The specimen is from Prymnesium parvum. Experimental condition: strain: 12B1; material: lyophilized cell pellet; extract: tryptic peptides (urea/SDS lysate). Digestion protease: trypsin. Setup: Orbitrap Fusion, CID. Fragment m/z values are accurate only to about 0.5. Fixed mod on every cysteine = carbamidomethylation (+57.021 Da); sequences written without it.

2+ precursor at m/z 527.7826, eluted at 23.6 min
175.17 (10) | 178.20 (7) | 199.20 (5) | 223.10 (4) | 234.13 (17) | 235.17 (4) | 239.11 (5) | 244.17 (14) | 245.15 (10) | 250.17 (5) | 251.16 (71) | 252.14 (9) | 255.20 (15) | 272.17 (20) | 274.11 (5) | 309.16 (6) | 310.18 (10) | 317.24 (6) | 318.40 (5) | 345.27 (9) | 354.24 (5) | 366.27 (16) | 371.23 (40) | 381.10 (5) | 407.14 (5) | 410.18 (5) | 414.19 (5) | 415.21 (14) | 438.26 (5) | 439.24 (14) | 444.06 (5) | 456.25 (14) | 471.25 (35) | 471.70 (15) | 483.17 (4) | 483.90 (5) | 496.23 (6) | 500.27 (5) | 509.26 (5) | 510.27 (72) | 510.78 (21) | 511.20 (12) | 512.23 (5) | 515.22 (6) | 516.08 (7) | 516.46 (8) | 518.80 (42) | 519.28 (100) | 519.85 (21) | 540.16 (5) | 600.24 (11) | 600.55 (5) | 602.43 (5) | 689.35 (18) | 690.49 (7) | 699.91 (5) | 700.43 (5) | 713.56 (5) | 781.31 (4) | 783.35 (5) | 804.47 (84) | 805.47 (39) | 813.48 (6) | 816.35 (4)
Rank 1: LHDSSGLAVR [secure]
Mods: none | Chemical formula: C44H75N15O15 | Monoisotopic mass: 1053.5567 Da | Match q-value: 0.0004 | Protein match: RCC1-like domain-containing protein (AB1Y20_015589, A0AB34K190) | Species: Prymnesium parvum | Precursor neutral mass: 1053.551 Da
Ion assignments: y1 = 175.17, a2 = 223.10, b2-NH3 = 234.13, b2 = 251.16, y3 = 345.27, b3 = 366.27, y9^2+ = 471.25, parent-H2O^2+ = 518.80, y6 = 602.43, y7 = 689.35, y7 iso1 = 690.49, y8 = 804.47, y8 iso1 = 805.47